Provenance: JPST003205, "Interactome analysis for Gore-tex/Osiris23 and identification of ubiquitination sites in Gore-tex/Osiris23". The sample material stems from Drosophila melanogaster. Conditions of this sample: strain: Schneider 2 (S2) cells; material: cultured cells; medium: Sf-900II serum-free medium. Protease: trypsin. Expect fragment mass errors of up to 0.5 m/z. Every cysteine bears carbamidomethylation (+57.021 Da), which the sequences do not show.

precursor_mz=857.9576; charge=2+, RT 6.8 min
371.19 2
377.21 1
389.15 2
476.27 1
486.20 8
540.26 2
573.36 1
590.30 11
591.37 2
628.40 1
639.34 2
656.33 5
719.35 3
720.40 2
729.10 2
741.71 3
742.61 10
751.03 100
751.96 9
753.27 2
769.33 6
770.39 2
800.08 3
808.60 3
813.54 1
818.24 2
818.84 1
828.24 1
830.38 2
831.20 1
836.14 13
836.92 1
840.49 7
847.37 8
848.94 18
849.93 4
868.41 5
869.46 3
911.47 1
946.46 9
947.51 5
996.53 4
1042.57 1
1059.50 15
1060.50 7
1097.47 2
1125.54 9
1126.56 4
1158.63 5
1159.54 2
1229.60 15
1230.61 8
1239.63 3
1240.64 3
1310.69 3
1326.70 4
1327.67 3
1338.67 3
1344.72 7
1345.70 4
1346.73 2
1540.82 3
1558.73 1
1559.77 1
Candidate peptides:
* VDRDAVLVQENVTTR | 99%
Mods: none; Calculated monoisotopic mass: 1713.9010 Da; Error: -0.2 ppm; Share of listed intensity explained: 80%; Bond coverage: 13 of 14; Species: Drosophila melanogaster; Precursor neutral mass: 1713.901 Da
Peak labels: 371.19 = b3; 377.21 = y3; 476.27 = y4; 486.20 = b4; 590.30 = y5; 591.37 = y5 isotope; 639.34 = b6-NH3; 656.33 = b6; 719.35 = y6; 751.03 = y13^2+; 769.33 = b7; 770.39 = b7 isotope; 808.60 = y14^2+; 840.49 = a8; 847.37 = y7; 848.94 = precursor-H2O^2+; 868.41 = b8; 869.46 = b8 isotope; 946.46 = y8; 947.51 = y8 isotope; 996.53 = b9; 1059.50 = y9; 1060.50 = y9 isotope; 1125.54 = b10; 1126.56 = b10 isotope; 1158.63 = y10; 1159.54 = y10 isotope; 1229.60 = y11; 1230.61 = y11 isotope; 1239.63 = b11; 1240.64 = b11 isotope; 1310.69 = a12; 1326.70 = y12-H2O; 1338.67 = b12; 1344.72 = y12; 1345.70 = y12 isotope; 1540.82 = b14